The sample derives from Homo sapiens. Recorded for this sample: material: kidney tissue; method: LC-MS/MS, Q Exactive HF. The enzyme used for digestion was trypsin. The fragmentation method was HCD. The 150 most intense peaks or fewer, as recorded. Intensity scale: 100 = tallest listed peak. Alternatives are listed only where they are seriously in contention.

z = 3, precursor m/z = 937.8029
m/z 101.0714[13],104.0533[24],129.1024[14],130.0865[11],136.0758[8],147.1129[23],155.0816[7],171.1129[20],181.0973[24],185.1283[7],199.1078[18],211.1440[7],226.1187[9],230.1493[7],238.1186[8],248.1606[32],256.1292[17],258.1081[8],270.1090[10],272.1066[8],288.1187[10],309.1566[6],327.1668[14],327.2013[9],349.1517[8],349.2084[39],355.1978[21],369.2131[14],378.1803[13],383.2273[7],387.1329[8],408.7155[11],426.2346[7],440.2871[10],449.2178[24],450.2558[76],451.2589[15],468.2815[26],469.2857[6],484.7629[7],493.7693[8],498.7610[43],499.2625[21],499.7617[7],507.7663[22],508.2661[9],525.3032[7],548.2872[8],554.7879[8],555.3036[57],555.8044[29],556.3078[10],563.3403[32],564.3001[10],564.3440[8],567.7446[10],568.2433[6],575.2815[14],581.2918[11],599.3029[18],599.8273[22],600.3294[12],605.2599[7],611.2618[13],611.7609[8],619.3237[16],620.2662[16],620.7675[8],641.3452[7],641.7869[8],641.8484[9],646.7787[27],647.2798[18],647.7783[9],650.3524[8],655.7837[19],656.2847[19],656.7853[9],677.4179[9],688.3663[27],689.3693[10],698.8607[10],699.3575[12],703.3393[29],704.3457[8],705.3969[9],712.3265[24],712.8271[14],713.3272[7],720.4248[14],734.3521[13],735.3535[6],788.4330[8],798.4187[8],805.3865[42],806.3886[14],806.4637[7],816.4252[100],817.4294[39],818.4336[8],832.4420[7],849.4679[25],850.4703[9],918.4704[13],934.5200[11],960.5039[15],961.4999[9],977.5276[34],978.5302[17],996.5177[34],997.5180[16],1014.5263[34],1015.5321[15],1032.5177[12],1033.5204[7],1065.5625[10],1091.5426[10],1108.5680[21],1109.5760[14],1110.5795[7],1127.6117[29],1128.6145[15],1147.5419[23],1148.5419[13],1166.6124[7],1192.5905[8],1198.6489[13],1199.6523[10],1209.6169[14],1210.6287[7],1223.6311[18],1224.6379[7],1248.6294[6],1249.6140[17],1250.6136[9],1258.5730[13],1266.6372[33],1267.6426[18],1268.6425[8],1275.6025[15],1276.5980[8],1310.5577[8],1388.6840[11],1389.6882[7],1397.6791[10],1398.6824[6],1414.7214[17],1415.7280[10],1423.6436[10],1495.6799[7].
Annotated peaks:
immonium Q 101.07
immonium M 104.05
y1-H2O 129.10
y1-NH3 130.09
immonium Y 136.08
y1 147.11
internal AV 171.11
internal PT-H2O 181.10
internal LA 185.13
internal PT 199.11
b2 211.14
internal QP 226.12
y2-H2O 230.15
internal PSA-H2O 238.12
y2 248.16
internal PSA 256.13
internal QE 258.11
internal ATD-H2O 270.11
internal ATD 288.12
internal QPT-H2O 309.16
internal QPT 327.17
internal GYQ 349.15
y3 349.21
internal PSAV 355.20
b4 369.21
internal PTLA 383.23
a5 440.29
y4 450.26
y4 13C 451.26
b5 468.28
b5 13C 469.29
b6 525.30
y9++ 554.79
y5 563.34
y5 13C 564.34
internal PSAVGY 575.28
internal PTLATD 599.30
b7 688.37
b7 13C 689.37
y6 720.42
a8 788.43
b8-H2O 798.42
b8 816.43
b8 13C 817.43
b8 13C2 818.43
y7-NH3 832.44
y7 849.47
y7 13C 850.47
y8-NH3 960.50
y8-NH3 13C 961.50
y8 977.53
y8 13C 978.53
b10-H2O 996.52
b10-H2O 13C 997.52
b10 1014.53
b10 13C 1015.53
y9-NH3 1091.54
y9 1108.57
y9 13C 1109.58
y9 13C2 1110.58
b11 1127.61
b11 13C 1128.61
y10-NH3 1192.59
b12 1198.65
b12 13C 1199.65
y10 1209.62
y10 13C 1210.63
y11-H2O 1248.63
y11-NH3 1249.61
y11-NH3 13C 1250.61
y11 1266.64
y11 13C 1267.64
y11 13C2 1268.64
y12 1397.68
y12 13C 1398.68
b14 1414.72
b14 13C 1415.73
y13-NH3 1495.68
Possible sequences: {"IPSAVGYQPTLATDMGTMQER[+0.9840]ITTTK": 0.99}
Modifications: citrullination on R21; Precursor error: +1.4 ppm; Matched intensity: 57%; Cleavages seen: 21 of 25; Source protein: ATP synthase F(1) complex subunit beta, mitochondrial (ATP5F1B, P06576); Neutral mass: 2810.387 Da